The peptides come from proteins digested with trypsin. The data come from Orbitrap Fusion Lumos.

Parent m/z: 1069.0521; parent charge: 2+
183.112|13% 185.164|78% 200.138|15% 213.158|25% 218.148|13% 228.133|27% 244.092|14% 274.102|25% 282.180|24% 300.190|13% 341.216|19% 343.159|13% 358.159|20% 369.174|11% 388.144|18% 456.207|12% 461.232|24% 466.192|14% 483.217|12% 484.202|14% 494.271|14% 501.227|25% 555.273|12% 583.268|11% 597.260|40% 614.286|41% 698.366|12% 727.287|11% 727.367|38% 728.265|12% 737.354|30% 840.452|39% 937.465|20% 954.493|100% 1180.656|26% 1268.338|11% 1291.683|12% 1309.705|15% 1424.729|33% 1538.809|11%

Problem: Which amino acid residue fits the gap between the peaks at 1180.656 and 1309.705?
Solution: The difference is 129.049, which corresponds to glutamate (E), residue mass 129.043.

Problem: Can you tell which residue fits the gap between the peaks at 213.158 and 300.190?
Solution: With a residue mass of 87.032, serine (S) matches the gap of 87.032.

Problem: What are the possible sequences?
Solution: LVSADNLDELINLLH[Oxidation]NEAK
Certainty: 90%
Runners-up: n/a

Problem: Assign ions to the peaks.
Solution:
* 185.16 = a2
* 200.14 = y2-H2O
* 213.16 = b2
* 218.15 = y2
* 228.13 = internal-NL
* 244.09 = internal-NE
* 274.10 = internal-SAD
* 282.18 = b3-H2O
* 300.19 = b3
* 341.22 = internal-LIN
* 343.16 = internal-DNL
* 358.16 = internal-LDE
* 388.14 = internal-SADN
* 461.23 = y4
* 494.27 = internal-NLLH[Oxidation]
* 583.27 = b6-NH3
* 597.26 = y5-NH3
* 614.29 = y5
* 727.37 = y6
* 840.45 = y7
* 937.47 = y8-NH3
* 954.49 = y8
* 1180.66 = y10
* 1291.68 = y11-H2O
* 1309.71 = y11
* 1424.73 = y12

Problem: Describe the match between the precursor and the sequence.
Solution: The computed m/z is 1069.0604; the error is therefore -7.8 ppm.

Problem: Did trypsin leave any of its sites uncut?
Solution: No missed sites.